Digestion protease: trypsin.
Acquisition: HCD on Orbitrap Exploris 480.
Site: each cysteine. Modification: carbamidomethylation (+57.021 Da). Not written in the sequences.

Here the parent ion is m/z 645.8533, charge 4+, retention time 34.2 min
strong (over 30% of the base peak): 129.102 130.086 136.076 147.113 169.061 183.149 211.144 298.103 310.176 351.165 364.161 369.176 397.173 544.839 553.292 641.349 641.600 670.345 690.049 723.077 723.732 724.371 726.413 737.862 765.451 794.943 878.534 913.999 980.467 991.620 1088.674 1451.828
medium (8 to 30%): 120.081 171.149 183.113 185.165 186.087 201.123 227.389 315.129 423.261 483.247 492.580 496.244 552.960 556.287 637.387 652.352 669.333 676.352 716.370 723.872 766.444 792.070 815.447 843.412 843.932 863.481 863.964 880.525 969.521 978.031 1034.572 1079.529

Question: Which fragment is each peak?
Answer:
147.113: y1 +K
310.176: y2 +Y
423.261: y3 +L
637.387: y5 +TL
765.451: y6 +Q
878.534: y7 +L
991.620: y8 +L
1088.674: y9 +P
544.839: y9²⁺
1451.828: y12 +PEH
726.413: y12²⁺
794.943: y13²⁺ +H
863.481: y14²⁺ +H
913.999: y15²⁺ +T
978.031: y16²⁺ +Q
652.352: y16³⁺
1034.572: y17²⁺ +L
690.049: y17³⁺
723.077: y18³⁺ +V
186.087: b2 +QG
315.129: b3 +E
129.102: y1-H2O
130.086: y1-NH3
969.521: y16-NH3²⁺
169.061: b2-NH3
298.103: b3-NH3
397.173: b4-NH3
496.244: b5-NH3
556.287: b10-H2O²⁺
669.333: b12-H2O²⁺
737.862: b13-H2O²⁺
843.412: b15-NH3²⁺
641.349: prec-H2O⁴⁺
641.600: prec-NH3⁴⁺
183.149: int. PL-CO
211.144: int. PL
364.161: int. HPE
136.076: immonium Y

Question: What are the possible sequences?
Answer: QGEVVLQTHHPEHPLLQTLLYK - 99%

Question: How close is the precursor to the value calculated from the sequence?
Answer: Error -0.7 ppm vs. calculated m/z 645.8538.

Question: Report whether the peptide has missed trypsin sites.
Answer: Count: 0.

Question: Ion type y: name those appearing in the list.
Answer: y1, y2, y3, y5, y6, y7, y8, y9, y12, y13, y14, y15, y16, y17 and y18.